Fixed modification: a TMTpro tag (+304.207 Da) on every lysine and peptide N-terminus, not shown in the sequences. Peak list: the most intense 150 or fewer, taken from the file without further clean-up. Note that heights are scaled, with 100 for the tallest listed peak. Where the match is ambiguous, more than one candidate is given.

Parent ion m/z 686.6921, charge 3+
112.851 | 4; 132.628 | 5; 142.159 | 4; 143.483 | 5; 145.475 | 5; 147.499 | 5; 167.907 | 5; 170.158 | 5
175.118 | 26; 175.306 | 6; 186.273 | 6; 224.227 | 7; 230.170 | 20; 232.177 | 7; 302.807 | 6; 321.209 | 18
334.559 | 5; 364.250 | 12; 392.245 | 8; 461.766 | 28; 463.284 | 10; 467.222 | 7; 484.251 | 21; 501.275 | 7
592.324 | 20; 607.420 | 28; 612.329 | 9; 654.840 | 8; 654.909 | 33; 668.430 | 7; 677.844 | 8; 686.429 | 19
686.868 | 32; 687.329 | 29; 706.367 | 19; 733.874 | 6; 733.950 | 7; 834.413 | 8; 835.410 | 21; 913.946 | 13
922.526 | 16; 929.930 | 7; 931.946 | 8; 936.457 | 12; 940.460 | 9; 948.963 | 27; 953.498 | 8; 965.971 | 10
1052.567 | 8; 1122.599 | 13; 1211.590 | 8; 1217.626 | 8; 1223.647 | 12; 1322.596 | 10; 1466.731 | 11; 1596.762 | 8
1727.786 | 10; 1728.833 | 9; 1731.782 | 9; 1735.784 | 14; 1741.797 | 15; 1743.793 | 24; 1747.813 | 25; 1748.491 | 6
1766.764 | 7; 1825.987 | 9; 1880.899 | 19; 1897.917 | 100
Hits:
- SAENETAEGEEKR (almost certain)
Mass error: +1.1 ppm | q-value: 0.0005 | Source protein: Caldesmon 1 (Cald1, E9QA15) | Location: 141-153 | Protein's organism: Mus musculus | Measured neutral mass: 2057.054 Da | Specificity: one end was not made by the enzyme | Order not fixed by the main ion series: A7-E8, G9-E10
Marked peaks: 175.118 [y1] | 607.420 [y2] | 922.526 [y5] | 461.766 [y5^2] | 1122.599 [y7] | 1223.647 [y8] | 612.329 [y8^2] | 1466.731 [y10] | 733.874 [y10^2] | 392.245 [b1] | 463.284 [b2] | 592.324 [b3] | 706.367 [b4] | 835.410 [b5] | 936.457 [b6] | 1322.596 [b10] | 364.250 [a1]

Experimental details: Taxonomy: Mus musculus. Peptides were produced with trypsin as the protease. Run on Orbitrap Fusion Lumos.